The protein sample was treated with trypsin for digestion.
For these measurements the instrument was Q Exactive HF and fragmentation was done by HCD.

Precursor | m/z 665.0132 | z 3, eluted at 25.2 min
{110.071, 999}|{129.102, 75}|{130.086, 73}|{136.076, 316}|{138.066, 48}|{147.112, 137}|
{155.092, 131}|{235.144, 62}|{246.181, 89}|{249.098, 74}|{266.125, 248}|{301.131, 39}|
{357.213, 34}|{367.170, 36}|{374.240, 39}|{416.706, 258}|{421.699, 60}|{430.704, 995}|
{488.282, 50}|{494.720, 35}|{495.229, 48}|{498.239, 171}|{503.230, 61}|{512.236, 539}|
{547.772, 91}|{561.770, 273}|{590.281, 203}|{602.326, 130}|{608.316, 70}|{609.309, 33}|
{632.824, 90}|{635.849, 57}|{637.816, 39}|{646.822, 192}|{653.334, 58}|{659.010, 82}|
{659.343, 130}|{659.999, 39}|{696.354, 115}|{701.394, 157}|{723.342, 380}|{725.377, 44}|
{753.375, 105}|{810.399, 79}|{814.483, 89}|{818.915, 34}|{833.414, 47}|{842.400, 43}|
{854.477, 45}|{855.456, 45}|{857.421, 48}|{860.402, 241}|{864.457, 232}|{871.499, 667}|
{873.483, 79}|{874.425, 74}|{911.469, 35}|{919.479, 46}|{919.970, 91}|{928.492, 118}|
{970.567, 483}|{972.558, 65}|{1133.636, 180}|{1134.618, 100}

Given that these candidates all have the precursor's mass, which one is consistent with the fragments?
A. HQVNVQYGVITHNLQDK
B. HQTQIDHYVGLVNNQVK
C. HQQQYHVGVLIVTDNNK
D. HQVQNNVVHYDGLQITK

B, peptide HQTQIDHYVGLVNNQVK. Matched ions (b and y): 4 for A, 28 for B, 4 for C and 5 for D.

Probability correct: 0.99
Peak assignments: y1 147.112, y2 246.181, y3 374.240, y4 488.282, y5 602.326, y6 701.394, y7 814.483, y8 871.499, y9 970.567, y10 1133.636, y11 2+ 635.849, y15 2+ 864.457, y16 2+ 928.492, b2 266.125, b3 367.170, b4 495.229, b5 608.316, b6 723.342, b7 860.402, b7 2+ 430.704, b8 2+ 512.236, b9 2+ 561.770, b10 2+ 590.281, b11 2+ 646.822, b12 2+ 696.354, b13 2+ 753.375, b14 2+ 810.399, b15 2+ 874.425, y1-H2O 129.102, y1-NH3 130.086, y3-NH3 357.213, y8-NH3 854.477, y15-H2O 2+ 855.456, y16-H2O 2+ 919.479, y16-NH3 2+ 919.970, b2-NH3 249.098, b7-H2O 2+ 421.699, b8-H2O 2+ 503.230, b11-H2O 2+ 637.816, p-H2O 3+ 659.010, p-NH3 3+ 659.343, int HY 301.131, H immonium 110.071, Y immonium 136.076